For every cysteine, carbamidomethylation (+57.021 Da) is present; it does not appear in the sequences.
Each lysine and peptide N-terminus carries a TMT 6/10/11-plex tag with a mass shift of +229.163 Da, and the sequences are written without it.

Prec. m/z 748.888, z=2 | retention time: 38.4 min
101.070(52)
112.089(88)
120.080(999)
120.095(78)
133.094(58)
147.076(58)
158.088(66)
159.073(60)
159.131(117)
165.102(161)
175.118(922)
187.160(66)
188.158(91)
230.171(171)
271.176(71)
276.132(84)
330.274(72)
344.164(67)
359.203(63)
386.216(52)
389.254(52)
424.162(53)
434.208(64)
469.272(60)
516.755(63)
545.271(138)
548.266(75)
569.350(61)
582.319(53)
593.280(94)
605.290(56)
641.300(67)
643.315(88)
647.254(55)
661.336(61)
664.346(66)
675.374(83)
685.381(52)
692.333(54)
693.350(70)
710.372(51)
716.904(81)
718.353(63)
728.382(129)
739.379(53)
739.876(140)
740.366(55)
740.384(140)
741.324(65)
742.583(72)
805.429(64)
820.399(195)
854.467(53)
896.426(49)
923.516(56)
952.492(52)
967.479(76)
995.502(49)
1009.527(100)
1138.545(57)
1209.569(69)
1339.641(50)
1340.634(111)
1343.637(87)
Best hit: EEGFQFQNLR
Match confidence: 99%
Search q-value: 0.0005; Precursor neutral mass: 1495.761 Da; Order not shown by the fragments: Q7-N8
What each peak is:
immonium F 120.080
y1 175.118
b5 820.399
cleaved tag 230.171
p-H2O²⁺ 739.876
p-NH3²⁺ 740.384
b3 545.271
y8 1009.527
internal-FQ 276.132
b6 967.479
y2-NH3 271.176
b8 1209.569
a4 664.346
y6 805.429
y9 1138.545
b4 692.333
immonium Q 101.070
y7 952.492

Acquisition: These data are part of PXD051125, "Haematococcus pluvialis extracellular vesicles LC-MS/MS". The study profiles the proteins of extracellular vesicles isolated from the culture medium of the microalga Haematococcus pluvialis at three growth stages (green vegetative motile, green nonmotile, red nonmotile cyst), grown under high light and sodium acetate stress. Two biological replicates per stage were TMT-labelled, pooled, and fractionated by HPLC before LC-MS/MS. The sample: organism: Haematococcus pluvialis; material: extracellular vesicles from culture medium; treatment: high light (350 µmol/m2/s) and sodium acetate (45 mM) stress; extract: exosome protein extraction kit, tryptic peptides; method: TMT labelling, HPLC fractionation, LC-MS/MS. The enzyme used for digestion was trypsin.